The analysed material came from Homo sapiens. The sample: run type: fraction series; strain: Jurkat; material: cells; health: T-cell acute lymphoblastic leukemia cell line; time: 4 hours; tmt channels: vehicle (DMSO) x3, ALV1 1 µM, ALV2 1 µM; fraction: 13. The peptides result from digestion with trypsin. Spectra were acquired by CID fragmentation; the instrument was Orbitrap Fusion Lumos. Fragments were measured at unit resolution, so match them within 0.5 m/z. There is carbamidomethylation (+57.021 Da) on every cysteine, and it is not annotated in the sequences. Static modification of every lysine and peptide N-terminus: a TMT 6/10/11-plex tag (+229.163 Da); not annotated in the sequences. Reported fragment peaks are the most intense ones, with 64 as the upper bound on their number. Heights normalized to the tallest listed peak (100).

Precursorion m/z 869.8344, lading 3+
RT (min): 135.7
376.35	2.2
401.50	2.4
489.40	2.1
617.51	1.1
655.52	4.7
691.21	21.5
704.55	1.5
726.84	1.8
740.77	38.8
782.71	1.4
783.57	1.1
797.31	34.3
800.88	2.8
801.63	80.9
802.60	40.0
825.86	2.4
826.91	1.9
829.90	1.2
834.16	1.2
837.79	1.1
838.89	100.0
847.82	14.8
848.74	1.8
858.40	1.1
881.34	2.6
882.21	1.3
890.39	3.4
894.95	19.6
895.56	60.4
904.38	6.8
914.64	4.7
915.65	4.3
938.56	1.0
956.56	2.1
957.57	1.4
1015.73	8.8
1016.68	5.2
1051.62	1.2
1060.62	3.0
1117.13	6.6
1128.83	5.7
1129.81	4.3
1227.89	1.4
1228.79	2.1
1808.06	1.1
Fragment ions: [(376.35, "y1 +K"), (489.40, "y2 +L"), (617.51, "y3 +Q"), (704.55, "y4 +S"), (801.63, "y5 +P"), (401.50, "y5²⁺"), (914.64, "y6 +I"), (1015.73, "y7 +T"), (1128.83, "y8 +L"), (1227.89, "y9 +V"), (956.56, "b7"), (655.52, "b10²⁺ +PQQ"), (691.21, "b11²⁺ +A"), (740.77, "b12²⁺ +V"), (797.31, "b13²⁺ +L"), (847.82, "b14²⁺ +T"), (894.95, "b15-H2O²⁺"), (838.89, "b14-H2O²⁺ or b14-NH3²⁺"), (802.60, "y5 M+1"), (957.57, "b7 M+1"), (1016.68, "y7 M+1"), (1129.81, "y8 M+1")]
Proposed peptides:
- IHSSQSSPQQAVLTIPSQLK [0.99]
Modifications: only the fixed ones | Formula: C109[13C]8H197N29[15N]2O35 | Theoretical neutral mass: 2606.4797 Da | Error: +0.6 ppm | Matched intensity: 78% | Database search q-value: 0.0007 | From protein: YEATS domain-containing protein 2 (YEATS2, Q9ULM3) | Organism: Homo sapiens | Order not fixed by the main ion series: I1-S7, P8-Q10